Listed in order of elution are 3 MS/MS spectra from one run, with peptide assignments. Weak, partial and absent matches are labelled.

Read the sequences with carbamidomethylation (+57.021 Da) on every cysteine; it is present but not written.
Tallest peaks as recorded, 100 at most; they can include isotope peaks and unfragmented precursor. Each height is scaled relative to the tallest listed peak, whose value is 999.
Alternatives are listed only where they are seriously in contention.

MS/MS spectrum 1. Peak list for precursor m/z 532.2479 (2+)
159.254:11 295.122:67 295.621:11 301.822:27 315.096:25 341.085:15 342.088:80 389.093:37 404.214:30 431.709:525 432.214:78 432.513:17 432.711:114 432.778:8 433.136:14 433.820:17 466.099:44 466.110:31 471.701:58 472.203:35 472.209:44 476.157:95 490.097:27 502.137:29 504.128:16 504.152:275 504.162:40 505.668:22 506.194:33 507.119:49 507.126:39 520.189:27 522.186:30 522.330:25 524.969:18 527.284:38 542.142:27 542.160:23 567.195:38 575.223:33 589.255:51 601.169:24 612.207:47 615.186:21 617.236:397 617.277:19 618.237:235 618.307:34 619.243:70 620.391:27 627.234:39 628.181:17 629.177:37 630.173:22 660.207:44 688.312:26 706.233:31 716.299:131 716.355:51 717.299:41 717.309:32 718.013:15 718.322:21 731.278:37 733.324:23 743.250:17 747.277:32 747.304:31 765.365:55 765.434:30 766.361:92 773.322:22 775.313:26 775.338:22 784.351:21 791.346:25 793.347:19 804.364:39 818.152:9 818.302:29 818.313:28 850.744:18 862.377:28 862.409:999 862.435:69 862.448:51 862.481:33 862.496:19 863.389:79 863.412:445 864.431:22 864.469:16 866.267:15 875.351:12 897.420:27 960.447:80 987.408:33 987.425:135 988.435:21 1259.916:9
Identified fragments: 522.330 y(4), 765.365 y(5) +Y(ph), 862.409 y(6) +P, 431.709 y(6) 2+, 542.160 b(4), 818.313 b(6) +YI, 504.152 internal PY(ph)Y, 617.236 internal PY(ph)YI, 432.214 y(6) 2+ isotope, 618.237 internal PY(ph)YI isotope, 619.243 internal PY(ph)YI 2nd isotope
Possible identities:
1) SNPY(ph)YIVK (0.95)
Precursor mass error: +2.4 ppm
From protein: Structural maintenance of chromosomes protein 3 (SMC3, Q9UQE7)
Protein's organism: Homo sapiens

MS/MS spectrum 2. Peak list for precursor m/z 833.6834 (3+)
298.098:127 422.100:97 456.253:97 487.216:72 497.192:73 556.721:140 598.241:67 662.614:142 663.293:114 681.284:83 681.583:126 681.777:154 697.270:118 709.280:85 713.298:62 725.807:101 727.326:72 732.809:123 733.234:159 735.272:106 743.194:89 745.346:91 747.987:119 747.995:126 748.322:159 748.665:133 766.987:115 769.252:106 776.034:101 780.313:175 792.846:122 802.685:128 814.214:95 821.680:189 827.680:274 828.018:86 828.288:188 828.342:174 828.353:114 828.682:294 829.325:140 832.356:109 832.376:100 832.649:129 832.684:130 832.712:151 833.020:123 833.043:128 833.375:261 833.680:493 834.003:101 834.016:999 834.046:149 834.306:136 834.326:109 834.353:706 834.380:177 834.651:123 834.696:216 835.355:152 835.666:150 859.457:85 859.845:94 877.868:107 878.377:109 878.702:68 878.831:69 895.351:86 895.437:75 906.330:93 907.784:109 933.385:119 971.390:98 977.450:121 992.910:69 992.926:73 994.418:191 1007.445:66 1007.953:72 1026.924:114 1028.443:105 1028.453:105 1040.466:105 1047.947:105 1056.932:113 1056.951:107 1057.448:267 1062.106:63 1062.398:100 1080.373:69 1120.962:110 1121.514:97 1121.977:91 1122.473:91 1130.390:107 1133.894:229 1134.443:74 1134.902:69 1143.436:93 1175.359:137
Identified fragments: 877.868 y(13) 2+, 992.926 y(15) 2+ +TE, 1028.443 y(16) 2+ +A, 1056.951 y(17) 2+ +G, 1120.962 y(19) 2+ +GA, 971.390 b(10), 1134.443 b(11) +Y, 992.910 b(17) 2+, 933.385 y(14)-H2O 2+, 1047.947 y(17)-H2O 2+, 298.098 b(3)-H2O, 497.192 b(6)-H2O, 598.241 b(7)-H2O, 827.680 parent-H2O 3+, 833.680 parent 3+, 828.018 parent-H2O 3+ isotope, 828.353 parent-H2O 3+ 2nd isotope, 828.682 parent-H2O 3+ 3rd isotope, 834.016 parent 3+ isotope, 878.377 y(13) 2+ isotope
Possible identities:
1) EEGAGATEPEYY(ph)HYIPPAHCK (0.50)
2) EEGAGATEPEY(ph)YHYIPPAHCK (0.30)
3) EEGAGATEPEYYHY(ph)IPPAHCK (0.10)
Same sequence; the site is what is uncertain.
From protein: G patch domain-containing protein 8 (GPATCH8, Q9UKJ3)
Protein's organism: Homo sapiens

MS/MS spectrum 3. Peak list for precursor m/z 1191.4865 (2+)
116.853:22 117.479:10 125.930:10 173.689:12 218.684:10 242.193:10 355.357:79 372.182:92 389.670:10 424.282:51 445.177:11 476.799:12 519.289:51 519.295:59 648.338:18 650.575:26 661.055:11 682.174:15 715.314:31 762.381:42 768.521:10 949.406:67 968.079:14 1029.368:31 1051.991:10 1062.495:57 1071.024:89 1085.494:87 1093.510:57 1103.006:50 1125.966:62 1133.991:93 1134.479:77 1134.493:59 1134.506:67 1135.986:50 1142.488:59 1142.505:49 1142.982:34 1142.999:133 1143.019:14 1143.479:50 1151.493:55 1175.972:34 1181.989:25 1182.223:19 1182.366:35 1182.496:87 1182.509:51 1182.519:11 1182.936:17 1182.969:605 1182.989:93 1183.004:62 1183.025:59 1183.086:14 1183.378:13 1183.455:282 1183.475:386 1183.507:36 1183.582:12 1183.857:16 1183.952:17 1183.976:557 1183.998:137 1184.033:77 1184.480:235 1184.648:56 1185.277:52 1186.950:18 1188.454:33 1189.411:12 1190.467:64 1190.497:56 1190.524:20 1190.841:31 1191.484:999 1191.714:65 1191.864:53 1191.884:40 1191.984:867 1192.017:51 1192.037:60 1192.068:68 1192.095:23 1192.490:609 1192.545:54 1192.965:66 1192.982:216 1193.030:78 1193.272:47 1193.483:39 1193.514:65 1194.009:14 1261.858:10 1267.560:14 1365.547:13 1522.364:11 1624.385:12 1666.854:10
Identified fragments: 519.295 y(4), 648.338 y(5) +E, 762.381 y(7) +GG, 715.314 b(6), 1142.505 parent-H3PO4 2+, 1182.969 parent-NH3 2+, 1191.484 parent 2+, 445.177 internal PMDT
Possible identities:
1) QDKPMDTS(ph)VLS(ph)EEGGEPFQK (0.55)
2) QDKPMDT(ph)SVLS(ph)EEGGEPFQK (0.20)
3) QDKPMDT(ph)S(ph)VLSEEGGEPFQK (0.15)
Same sequence; the site is what is uncertain.
From protein: TP53-binding protein 1 (TP53BP1, Q12888)
Protein's organism: Homo sapiens

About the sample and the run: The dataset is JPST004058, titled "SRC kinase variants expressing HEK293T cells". Sample origin: Homo sapiens. Experimental condition: strain: HEK293T; material: cell lysate; extract: TiO2 phosphopeptide enrichment. Protease used: trypsin.